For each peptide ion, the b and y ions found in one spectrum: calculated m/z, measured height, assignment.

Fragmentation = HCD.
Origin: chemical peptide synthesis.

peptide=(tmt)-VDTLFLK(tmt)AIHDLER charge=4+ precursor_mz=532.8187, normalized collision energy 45
175.119 (rel. 470) "y1"
304.162 (rel. 60) "y2"
329.239 (rel. 200) "b1"
335.169 (rel. 160) "y5++"
417.246 (rel. 530) "y3"
427.230 (rel. 10) "y7++"
444.266 (rel. 930) "b2"
532.273 (rel. 380) "y4"
545.313 (rel. 1000) "b3"
605.859 (rel. 80) "y8++"
638.407 (rel. 320) "b7++"
658.397 (rel. 600) "b4"
662.401 (rel. 50) "y9++"
669.331 (rel. 310) "y5"
673.926 (rel. 100) "b8++"
735.935 (rel. 40) "y10++"
782.416 (rel. 70) "y6"
805.466 (rel. 270) "b5"
853.453 (rel. 90) "y7"
918.550 (rel. 60) "b6"

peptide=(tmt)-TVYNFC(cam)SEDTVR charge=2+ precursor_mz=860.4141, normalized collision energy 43
175.119 (rel. 920) "y1"
274.187 (rel. 190) "y2"
331.218 (rel. 1000) "b1"
375.235 (rel. 930) "y3"
430.286 (rel. 600) "b2"
490.262 (rel. 230) "y4"
593.350 (rel. 330) "b3"
619.305 (rel. 50) "y5"
706.337 (rel. 50) "y6"
707.393 (rel. 570) "b4"
854.461 (rel. 170) "b5"
866.367 (rel. 40) "y7"
1013.436 (rel. 80) "y8"
1014.492 (rel. 70) "b6"
1127.479 (rel. 70) "y9"
1290.542 (rel. 60) "y10"
1389.610 (rel. 70) "y11"

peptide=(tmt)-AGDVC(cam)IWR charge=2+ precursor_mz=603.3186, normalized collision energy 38
175.119 (rel. 830) "y1"
301.207 (rel. 170) "b1"
358.229 (rel. 80) "b2"
361.198 (rel. 150) "y2"
473.256 (rel. 1000) "b3"
572.324 (rel. 490) "b4"
634.313 (rel. 70) "y4"
732.355 (rel. 910) "b5"
733.381 (rel. 1000) "y5"
845.439 (rel. 350) "b6"
848.408 (rel. 40) "y6"
905.430 (rel. 160) "y7"

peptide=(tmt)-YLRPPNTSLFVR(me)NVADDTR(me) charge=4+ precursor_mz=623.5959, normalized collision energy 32
189.135 (rel. 20) "y1"
290.182 (rel. 690) "y2"
331.713 (rel. 250) "b3++"
393.234 (rel. 140) "b1"
405.209 (rel. 40) "y3"
506.318 (rel. 160) "b2"
536.311 (rel. 90) "b7++"
563.333 (rel. 50) "b12+++"
578.304 (rel. 60) "y15+++"
579.827 (rel. 100) "b8++"
591.273 (rel. 30) "y5"
601.347 (rel. 20) "b13+++"
610.655 (rel. 370) "y16+++"
636.369 (rel. 270) "b9++"
690.342 (rel. 10) "y6"
696.391 (rel. 180) "b16+++"
700.383 (rel. 100) "y18+++"
709.903 (rel. 400) "b10++"
710.881 (rel. 50) "y12++"
734.734 (rel. 1000) "b17+++"
759.438 (rel. 140) "b11++"
768.416 (rel. 80) "b18+++"
804.385 (rel. 20) "y7"
866.952 (rel. 90) "y15++"
915.479 (rel. 50) "y16++"

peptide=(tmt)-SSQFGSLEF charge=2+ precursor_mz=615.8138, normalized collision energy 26
166.086 (rel. 210) "y1"
295.129 (rel. 150) "y2"
408.213 (rel. 40) "y3"
495.245 (rel. 10) "y4"
532.293 (rel. 270) "b3"
679.361 (rel. 200) "b4"
699.335 (rel. 10) "y6"
736.383 (rel. 290) "b5"
823.415 (rel. 1000) "b6"
936.499 (rel. 800) "b7"
1065.541 (rel. 350) "b8"

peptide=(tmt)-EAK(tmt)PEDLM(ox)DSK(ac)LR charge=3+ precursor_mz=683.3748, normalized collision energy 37
175.119 (rel. 440) "y1"
288.203 (rel. 50) "y2"
359.213 (rel. 270) "b1"
394.258 (rel. 320) "b3++"
430.250 (rel. 150) "b2"
442.784 (rel. 20) "b4++"
458.309 (rel. 60) "y3"
507.305 (rel. 170) "b5++"
545.341 (rel. 740) "y4"
564.819 (rel. 1000) "b6++"
621.361 (rel. 140) "b7++"
660.367 (rel. 110) "y5"
694.878 (rel. 20) "b8++"
752.392 (rel. 60) "b9++"
787.508 (rel. 40) "b3"
795.908 (rel. 20) "b10++"
920.487 (rel. 30) "y7"
937.503 (rel. 30) "b12++"
1128.630 (rel. 10) "b6"
1261.609 (rel. 10) "y10"

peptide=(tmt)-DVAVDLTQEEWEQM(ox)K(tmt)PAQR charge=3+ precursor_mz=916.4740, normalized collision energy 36
175.119 (rel. 277) "y1"
303.178 (rel. 43) "y2"
345.197 (rel. 404) "b1"
374.215 (rel. 21) "y3"
414.766 (rel. 85) "y5++"
444.266 (rel. 255) "b2"
471.267 (rel. 511) "y4"
515.303 (rel. 426) "b3"
552.313 (rel. 64) "y7++"
614.371 (rel. 319) "b4"
616.835 (rel. 43) "y8++"
709.874 (rel. 85) "y9++"
729.398 (rel. 1000) "b5"
774.396 (rel. 43) "y10++"
828.525 (rel. 128) "y5"
842.482 (rel. 404) "b6"
943.530 (rel. 234) "b7"
953.470 (rel. 21) "y13++"
975.561 (rel. 21) "y6"
1010.012 (rel. 85) "y14++"
1067.526 (rel. 43) "y15++"
1071.588 (rel. 106) "b8"
1103.619 (rel. 64) "y7"
1117.060 (rel. 43) "y16++"
1139.077 (rel. 43) "b15++"
1152.578 (rel. 64) "y17++"
1200.631 (rel. 192) "b9"
1202.112 (rel. 43) "y18++"
1232.662 (rel. 43) "y8"
1287.151 (rel. 64) "b18++"
1329.674 (rel. 234) "b10"
1418.741 (rel. 21) "y9"
1515.753 (rel. 21) "b11"
1644.795 (rel. 43) "b12"

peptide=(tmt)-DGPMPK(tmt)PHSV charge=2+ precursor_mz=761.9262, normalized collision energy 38
342.177 (rel. 140) "y3"
345.197 (rel. 1000) "b1"
402.219 (rel. 340) "b2"
439.230 (rel. 450) "y4"
447.274 (rel. 50) "y6++"
499.271 (rel. 160) "b3"
542.815 (rel. 910) "b6++"
561.321 (rel. 30) "y8++"
589.831 (rel. 160) "y9++"
591.341 (rel. 60) "b7++"
630.312 (rel. 640) "b4"
659.871 (rel. 550) "b8++"
703.387 (rel. 220) "b9++"
727.365 (rel. 50) "b5"
796.488 (rel. 70) "y5"
893.541 (rel. 600) "y6"
1084.623 (rel. 210) "b6"
1121.634 (rel. 80) "y8"
1178.655 (rel. 350) "y9"